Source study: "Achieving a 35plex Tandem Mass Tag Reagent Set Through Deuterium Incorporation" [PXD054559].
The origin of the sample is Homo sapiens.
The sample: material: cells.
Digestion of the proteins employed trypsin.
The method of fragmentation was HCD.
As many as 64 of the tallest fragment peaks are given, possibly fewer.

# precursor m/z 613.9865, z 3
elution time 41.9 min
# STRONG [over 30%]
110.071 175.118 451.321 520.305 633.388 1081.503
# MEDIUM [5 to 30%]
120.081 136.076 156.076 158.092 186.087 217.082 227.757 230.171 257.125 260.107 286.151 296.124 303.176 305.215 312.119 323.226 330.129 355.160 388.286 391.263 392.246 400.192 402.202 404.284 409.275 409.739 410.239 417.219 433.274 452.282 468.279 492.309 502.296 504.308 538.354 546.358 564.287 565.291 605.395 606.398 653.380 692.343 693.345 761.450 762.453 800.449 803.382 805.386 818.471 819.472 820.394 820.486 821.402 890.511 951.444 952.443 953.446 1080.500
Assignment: [+304.2071]-SQLQGAMQQFNQR
Est. probability: 99%
Theoretical neutral mass: 1838.9382 Da
Precursor mass error: -0.3 ppm
Cleavages seen: 11 of 12
Protein's organism: Homo sapiens
Neutral mass: 1838.938 Da
Interpreted peaks: 520.305 -> b2, 175.118 -> y1, 633.388 -> b3, 120.081 -> F immonium, 305.215 -> tag ion, 392.246 -> b1, 417.219 -> y3, 564.287 -> y4, 502.296 -> b2-H2O, 692.343 -> y5, 803.382 -> y6-NH3, 800.449 -> b5-H2O, 186.087 -> internal QG, 260.107 -> internal MQ, 818.471 -> b5, 303.176 -> y2, 951.444 -> y7, 492.309 -> a2, 257.125 -> internal QQ, 761.450 -> b4, 605.395 -> a3, 158.092 -> y1-NH3, 286.151 -> y2-NH3, 400.192 -> y3-NH3